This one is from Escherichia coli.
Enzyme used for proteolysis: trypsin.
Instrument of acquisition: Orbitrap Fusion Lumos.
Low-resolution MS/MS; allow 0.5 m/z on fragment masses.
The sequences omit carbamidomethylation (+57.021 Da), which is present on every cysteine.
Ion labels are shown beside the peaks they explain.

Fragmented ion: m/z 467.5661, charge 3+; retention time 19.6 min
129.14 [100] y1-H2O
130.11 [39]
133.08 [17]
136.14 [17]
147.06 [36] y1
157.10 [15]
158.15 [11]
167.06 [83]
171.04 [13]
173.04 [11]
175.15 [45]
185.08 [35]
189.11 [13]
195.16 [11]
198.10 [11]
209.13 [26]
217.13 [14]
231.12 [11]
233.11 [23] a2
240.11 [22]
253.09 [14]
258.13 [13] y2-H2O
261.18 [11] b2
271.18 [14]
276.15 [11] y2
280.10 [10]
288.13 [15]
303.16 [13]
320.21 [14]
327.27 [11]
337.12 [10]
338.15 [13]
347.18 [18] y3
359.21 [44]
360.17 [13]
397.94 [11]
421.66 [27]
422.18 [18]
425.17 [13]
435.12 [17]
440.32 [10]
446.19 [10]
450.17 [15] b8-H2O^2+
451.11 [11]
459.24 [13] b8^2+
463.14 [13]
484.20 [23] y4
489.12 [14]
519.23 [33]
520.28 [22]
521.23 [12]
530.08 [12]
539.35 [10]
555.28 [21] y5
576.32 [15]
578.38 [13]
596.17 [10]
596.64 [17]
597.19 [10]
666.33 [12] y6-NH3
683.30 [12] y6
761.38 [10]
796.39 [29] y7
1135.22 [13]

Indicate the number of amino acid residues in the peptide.
Residue count: 12.

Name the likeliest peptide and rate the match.
EMSEKLQAHAEK
P(correct): 99%

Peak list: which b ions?
b2 and b8.

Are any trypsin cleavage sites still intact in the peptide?
1, located after K5.